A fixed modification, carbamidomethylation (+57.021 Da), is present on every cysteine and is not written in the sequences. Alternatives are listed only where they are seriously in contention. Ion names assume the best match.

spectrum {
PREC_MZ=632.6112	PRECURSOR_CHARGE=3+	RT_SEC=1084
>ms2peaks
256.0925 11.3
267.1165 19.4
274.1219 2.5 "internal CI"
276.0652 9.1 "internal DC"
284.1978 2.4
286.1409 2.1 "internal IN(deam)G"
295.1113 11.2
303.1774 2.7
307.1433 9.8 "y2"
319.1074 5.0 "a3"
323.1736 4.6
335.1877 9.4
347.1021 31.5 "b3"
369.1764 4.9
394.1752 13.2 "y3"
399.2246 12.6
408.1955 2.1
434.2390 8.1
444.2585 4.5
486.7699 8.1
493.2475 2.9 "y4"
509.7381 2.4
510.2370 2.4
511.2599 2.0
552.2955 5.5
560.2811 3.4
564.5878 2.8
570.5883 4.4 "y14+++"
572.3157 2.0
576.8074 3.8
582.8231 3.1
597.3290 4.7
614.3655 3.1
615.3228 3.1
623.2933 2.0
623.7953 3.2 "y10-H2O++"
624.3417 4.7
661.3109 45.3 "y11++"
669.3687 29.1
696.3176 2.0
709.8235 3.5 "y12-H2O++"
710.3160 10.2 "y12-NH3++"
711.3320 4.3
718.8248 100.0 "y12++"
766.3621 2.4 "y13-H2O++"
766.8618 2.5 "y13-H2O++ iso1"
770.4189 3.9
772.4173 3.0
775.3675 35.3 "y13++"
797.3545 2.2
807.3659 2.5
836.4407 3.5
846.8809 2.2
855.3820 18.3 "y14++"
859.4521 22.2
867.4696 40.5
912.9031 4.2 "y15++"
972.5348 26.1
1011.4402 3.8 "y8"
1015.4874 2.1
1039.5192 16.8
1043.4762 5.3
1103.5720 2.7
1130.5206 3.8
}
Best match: ADCIN(deam)GPRPCNFVSCK
Confidence in the match: 0.99
PTMs: deamidation on N5
Molecular formula: C77H122N24O26S3
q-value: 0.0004
Source protein: DNA-binding protein AsgB (asgB, Q1D899)
Residues whose order the peaks leave open: G6-R8, P9-F12, C15-K16

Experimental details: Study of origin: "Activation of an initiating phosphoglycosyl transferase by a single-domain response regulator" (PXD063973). Sample source (organism): Myxococcus xanthus DK 1622. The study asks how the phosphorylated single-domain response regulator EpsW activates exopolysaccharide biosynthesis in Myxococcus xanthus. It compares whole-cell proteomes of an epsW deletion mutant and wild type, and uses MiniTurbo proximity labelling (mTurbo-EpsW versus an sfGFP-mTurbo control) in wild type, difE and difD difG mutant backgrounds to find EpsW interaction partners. Conditions of this sample: strain: DK1622 background; material: cells. Protease: trypsin. MS2 spectra: HCD, acquired on Orbitrap Exploris 480.